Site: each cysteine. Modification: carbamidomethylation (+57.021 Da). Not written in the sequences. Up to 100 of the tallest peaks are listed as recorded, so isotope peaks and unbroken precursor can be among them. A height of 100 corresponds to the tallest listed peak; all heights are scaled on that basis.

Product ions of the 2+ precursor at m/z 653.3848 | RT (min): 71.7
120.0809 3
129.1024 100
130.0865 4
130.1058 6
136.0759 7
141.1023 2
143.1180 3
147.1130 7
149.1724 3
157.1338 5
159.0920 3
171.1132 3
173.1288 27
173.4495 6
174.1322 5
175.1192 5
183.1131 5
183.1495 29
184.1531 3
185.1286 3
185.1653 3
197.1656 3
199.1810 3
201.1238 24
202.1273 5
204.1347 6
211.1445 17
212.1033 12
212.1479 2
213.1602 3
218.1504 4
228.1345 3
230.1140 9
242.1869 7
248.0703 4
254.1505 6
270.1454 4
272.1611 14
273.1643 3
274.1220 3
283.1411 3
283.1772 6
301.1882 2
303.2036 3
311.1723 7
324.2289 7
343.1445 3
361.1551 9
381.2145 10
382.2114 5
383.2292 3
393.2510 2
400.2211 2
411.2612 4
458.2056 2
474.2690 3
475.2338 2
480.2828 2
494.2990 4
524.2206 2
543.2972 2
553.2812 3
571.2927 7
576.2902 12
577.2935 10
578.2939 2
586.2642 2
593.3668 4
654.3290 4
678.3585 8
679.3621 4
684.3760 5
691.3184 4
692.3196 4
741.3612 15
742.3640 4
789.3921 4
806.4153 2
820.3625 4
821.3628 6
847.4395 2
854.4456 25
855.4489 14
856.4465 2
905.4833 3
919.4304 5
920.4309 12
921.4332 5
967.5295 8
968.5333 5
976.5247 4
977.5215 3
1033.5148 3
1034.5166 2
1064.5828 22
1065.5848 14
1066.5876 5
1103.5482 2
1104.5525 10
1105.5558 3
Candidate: IKPILSCIYAK
Chance of being right: 99%
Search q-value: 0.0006
From protein: DNA polymerase III, beta subunit (dnaN, D5RFT5)
Species: Fusobacterium nucleatum
Observed mass: 1304.755 Da
Order not fixed by the main ion series: I1-K2, S6-C7
Explained peaks: 147.1130 (y1 +K), 218.1504 (y2 +A), 381.2145 (y3 +Y), 494.2990 (y4 +I), 741.3612 (y6 +SC), 854.4456 (y7 +L), 967.5295 (y8 +I), 1064.5828 (y9 +P), 242.1869 (b2 +IK), 129.1024 (y1-H2O), 130.0865 (y1-NH3), 201.1238 (y2-NH3), 324.2289 (int PIL), 343.1445 (int LSC-H2O), 361.1551 (int LSC), 411.2612 (int PILS), 524.2206 (int SCIY), 571.2927 (int PILSC), 684.3760 (int PILSCI), 136.0759 (imm Y), 130.1058 (y1-H2O M+1), 202.1273 (y2-NH3 M+1), 742.3640 (y6 M+1), 855.4489 (y7 M+1), 856.4465 (y7 M+2), 968.5333 (y8 M+1), 1065.5848 (y9 M+1), 1066.5876 (y9 M+2)

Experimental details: The sample was obtained from Fusobacterium nucleatum subsp. nucleatum ATCC 23726. Sample details: strain: ATCC 23726; material: cells; genome: NZ_CP028109.1. Proteins were subjected to digestion with trypsin. The peptide ions were fragmented by HCD; the mass spectrometer was Orbitrap Fusion.